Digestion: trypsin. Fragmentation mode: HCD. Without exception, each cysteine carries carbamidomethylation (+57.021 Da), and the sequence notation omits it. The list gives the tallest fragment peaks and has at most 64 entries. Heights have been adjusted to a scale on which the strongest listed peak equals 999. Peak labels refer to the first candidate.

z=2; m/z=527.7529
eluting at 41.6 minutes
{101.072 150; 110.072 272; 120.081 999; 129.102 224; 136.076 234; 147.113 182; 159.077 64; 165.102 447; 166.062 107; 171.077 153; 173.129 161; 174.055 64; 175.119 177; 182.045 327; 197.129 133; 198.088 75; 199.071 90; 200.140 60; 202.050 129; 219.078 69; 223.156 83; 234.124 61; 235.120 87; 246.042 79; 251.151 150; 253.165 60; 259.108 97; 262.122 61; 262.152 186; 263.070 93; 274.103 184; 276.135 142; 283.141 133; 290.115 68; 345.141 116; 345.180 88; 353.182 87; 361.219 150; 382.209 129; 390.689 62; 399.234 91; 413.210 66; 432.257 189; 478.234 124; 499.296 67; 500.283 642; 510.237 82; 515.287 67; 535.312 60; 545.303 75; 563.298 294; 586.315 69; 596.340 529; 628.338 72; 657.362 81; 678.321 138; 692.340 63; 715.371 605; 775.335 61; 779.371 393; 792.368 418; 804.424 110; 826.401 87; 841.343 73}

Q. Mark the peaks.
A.
175.119 → y1
545.303 → y4
692.340 → y5
779.371 → y6
276.135 → b2
399.234 → y3-NH3
628.338 → y5-CH4SO
715.371 → y6-CH4SO
259.108 → b2-NH3
101.072 → Q immonium
120.081 → F immonium

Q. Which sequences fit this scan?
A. FQSM[Oxidation]ELQR
Confidence: secure, 98%

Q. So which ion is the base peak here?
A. Assignment for m/z 120.081: F immonium, i.e. the immonium ion of phenylalanine.

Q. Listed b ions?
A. b2.

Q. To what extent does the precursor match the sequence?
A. Error -0.1 ppm vs. calculated m/z 527.7529.

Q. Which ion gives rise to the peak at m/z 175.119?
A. That peak, m/z 175.119, is y1: the last residue (R), charge 1+.